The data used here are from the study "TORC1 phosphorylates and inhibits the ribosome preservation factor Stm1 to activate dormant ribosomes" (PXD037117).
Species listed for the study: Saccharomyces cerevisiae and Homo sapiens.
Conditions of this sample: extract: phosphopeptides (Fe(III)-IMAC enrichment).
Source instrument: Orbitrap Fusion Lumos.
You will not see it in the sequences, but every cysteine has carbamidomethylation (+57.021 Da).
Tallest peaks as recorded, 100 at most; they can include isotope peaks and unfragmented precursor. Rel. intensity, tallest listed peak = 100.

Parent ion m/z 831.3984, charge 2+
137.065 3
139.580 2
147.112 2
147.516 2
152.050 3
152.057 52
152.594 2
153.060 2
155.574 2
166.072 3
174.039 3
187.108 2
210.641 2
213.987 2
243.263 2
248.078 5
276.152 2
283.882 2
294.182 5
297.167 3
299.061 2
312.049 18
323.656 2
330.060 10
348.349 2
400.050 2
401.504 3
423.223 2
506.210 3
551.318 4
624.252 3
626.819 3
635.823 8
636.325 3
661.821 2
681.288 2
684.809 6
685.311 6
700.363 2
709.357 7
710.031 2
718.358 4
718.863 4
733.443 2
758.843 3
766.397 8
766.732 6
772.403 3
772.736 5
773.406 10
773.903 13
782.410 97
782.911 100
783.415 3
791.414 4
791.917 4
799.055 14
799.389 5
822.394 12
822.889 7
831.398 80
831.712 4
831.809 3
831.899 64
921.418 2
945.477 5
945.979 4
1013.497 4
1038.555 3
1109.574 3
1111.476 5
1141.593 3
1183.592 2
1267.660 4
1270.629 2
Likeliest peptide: RAS(ph)SAAATSIDKEFK (90%); RASS(ph)AAATSIDKEFK (5%)
The site of the modification is ambiguous.
Mods: phosphorylation on S3
Elemental formula: C67H113N20O27P
Calculated mass: 1660.7822 Da
Mass error: +0.0 ppm
Explained intensity: 63%
Bonds covered: 7 of 14
Order taken from the database: R1-S3, S4-A5, A7-D11
Fragment matches under the best match:
147.112	y1
294.182	y2
423.223	y3
551.318	y4
1038.555	y9
1109.574	y10
1267.660	y12
624.252	b6
1111.476	b11
684.809	b13^2
297.167	b3-H3PO4
1013.497	b11-H3PO4
1141.593	b12-H3PO4
1270.629	b13-H3PO4
635.823	b13-H3PO4^2
709.357	b14-H3PO4^2
782.410	precursor-H3PO4^2
822.394	precursor-H2O^2
831.398	precursor^2
636.325	b13-H3PO4^2 iso1
685.311	b13^2 iso1
782.911	precursor-H3PO4^2 iso1
783.415	precursor-H3PO4^2 iso2
822.889	precursor-H2O^2 iso1
831.899	precursor^2 iso1